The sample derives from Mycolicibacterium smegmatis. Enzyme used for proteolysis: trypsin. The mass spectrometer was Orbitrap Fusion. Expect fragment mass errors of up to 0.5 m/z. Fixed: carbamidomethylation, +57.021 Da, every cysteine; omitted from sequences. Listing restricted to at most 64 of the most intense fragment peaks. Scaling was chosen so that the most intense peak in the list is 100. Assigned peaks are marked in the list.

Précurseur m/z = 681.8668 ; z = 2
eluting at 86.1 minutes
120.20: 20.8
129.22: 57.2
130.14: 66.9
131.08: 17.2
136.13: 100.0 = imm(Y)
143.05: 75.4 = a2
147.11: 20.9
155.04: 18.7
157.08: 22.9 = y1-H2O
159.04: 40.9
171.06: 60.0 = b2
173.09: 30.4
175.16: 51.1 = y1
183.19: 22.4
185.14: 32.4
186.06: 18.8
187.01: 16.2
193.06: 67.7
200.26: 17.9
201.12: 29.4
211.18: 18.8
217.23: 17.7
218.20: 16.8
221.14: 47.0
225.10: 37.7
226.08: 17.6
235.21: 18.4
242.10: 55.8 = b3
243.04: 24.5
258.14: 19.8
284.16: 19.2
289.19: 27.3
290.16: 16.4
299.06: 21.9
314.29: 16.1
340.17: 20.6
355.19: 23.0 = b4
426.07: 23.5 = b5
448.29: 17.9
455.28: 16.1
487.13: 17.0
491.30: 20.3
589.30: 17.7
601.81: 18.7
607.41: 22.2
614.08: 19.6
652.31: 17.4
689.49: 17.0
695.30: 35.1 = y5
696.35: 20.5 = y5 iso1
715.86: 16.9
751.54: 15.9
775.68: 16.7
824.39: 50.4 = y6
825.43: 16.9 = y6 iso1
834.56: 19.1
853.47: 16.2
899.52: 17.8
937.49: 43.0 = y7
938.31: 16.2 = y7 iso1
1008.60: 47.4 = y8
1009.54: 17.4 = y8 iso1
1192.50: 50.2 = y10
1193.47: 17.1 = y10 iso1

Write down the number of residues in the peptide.
A total of 12 residues.

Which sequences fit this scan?
AVALALEYLEDR
Match confidence: 99%

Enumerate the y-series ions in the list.
y1, y5, y6, y7, y8 and y10.